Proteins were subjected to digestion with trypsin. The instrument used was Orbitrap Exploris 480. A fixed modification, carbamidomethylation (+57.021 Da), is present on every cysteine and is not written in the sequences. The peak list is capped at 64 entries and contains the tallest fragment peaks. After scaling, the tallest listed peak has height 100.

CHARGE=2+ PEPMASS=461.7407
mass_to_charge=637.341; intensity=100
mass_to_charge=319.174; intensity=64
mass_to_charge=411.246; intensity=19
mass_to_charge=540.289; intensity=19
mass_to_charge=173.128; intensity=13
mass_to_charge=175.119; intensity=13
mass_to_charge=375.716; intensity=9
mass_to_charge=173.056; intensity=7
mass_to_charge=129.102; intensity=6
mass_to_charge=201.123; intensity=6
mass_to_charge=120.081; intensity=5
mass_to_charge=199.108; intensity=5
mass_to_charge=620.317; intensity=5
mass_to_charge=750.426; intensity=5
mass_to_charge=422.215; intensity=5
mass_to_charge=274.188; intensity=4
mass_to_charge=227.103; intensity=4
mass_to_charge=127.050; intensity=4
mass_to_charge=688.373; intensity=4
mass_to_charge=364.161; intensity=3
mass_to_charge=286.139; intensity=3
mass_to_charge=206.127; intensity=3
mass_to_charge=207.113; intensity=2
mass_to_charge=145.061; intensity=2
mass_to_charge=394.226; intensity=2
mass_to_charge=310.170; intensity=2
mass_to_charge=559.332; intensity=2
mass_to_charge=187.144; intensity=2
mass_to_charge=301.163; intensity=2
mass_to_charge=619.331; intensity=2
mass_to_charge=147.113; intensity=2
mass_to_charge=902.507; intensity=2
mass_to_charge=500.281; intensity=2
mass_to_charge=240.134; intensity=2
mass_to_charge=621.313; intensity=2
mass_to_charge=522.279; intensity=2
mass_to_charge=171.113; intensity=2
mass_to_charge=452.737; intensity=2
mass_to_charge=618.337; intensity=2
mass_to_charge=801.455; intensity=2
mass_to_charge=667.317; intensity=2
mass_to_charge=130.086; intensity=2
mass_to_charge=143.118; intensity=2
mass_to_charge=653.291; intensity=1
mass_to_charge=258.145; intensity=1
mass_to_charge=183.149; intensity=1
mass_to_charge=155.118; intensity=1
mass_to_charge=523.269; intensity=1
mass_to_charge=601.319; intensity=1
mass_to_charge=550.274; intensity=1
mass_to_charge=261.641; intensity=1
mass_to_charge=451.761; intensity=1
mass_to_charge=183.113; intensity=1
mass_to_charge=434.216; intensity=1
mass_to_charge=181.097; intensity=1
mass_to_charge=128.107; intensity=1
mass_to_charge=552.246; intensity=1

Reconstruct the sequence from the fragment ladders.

The 2+ precursor at m/z 461.7407 corresponds to a neutral mass of 921.467 Da.

y ladder as read from the C-terminus, with water plus a proton (19.018) as the base:
y1 175.119: +156.101 = R
y2 274.188: +99.069 = V
y3 411.246: +137.058 = H
y4 540.289: +129.043 = E
y5 637.341: +97.052 = P
y6 750.426: +113.085 = L/I
From the last y ion to the whole peptide (MH+): 172.05 = a mass that would fit D + G

b fragments, read from the N-terminus, starting with one proton (1.007):
b2 173.056: +172.049 = a mass that would fit D + G
b3 286.139: +113.083 = L/I

What the steps support is [172.049 Da]LPEHVR; they leave the rest open. Each L may be isoleucine.

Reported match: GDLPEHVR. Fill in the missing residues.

Gap 172.049 -> GD (172.048)
Its calculated mass is 921.467 Da, and the precursor gives 921.467.

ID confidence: 0.99
Matched peaks:
ion	m/z
y5+	637.34
y5++	319.17
y3+	411.25
y4+	540.29
y1+	175.12
y6++	375.72
b2+	173.06
int. PE-CO	199.11
y5-NH3+	620.32
y6+	750.43
y2+	274.19
int. PE	227.10
int. PEH	364.16
b3+	286.14
a2+	145.06
y5-H2O++	310.17
y5-H2O+	619.33
y4-H2O+	522.28
precursor-H2O++	452.74
a3+	258.15
y4-H2O++	261.64